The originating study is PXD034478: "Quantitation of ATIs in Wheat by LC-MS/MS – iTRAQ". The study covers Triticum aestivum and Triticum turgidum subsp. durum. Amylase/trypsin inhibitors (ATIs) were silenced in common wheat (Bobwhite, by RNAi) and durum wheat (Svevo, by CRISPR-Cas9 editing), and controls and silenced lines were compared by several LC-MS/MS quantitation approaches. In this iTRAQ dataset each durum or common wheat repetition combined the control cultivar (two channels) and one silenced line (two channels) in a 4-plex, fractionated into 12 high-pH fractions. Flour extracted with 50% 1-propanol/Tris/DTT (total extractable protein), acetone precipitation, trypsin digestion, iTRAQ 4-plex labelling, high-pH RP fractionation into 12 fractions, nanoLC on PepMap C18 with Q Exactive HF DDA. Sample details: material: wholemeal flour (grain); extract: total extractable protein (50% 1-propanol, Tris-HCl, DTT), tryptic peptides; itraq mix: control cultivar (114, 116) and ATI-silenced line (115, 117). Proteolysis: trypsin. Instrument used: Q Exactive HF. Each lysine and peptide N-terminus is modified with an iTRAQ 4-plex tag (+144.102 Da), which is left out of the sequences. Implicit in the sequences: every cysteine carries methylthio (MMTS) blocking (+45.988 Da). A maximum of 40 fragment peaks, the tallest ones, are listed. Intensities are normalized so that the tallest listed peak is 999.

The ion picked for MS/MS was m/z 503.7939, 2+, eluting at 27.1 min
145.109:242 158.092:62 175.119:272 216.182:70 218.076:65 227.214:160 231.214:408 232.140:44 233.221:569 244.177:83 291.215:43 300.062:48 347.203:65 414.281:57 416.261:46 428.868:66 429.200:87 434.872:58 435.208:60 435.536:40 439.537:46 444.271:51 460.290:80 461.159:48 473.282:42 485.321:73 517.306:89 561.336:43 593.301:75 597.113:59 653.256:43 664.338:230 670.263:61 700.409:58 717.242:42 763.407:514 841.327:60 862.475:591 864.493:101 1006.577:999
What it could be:
1) VVAAFAER - 99%
Calculated mass: 1005.5729 Da | Precursor error: +0.3 ppm | Share of listed intensity explained: 46% | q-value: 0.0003
Peak identities:
1006.577  parent+
763.407  y7+
175.119  y1+
145.109  cleaved tag
664.338  y6+
244.177  b1+
593.301  y5+
485.321  b4+
216.182  a1+
158.092  y1-NH3+
414.281  b3+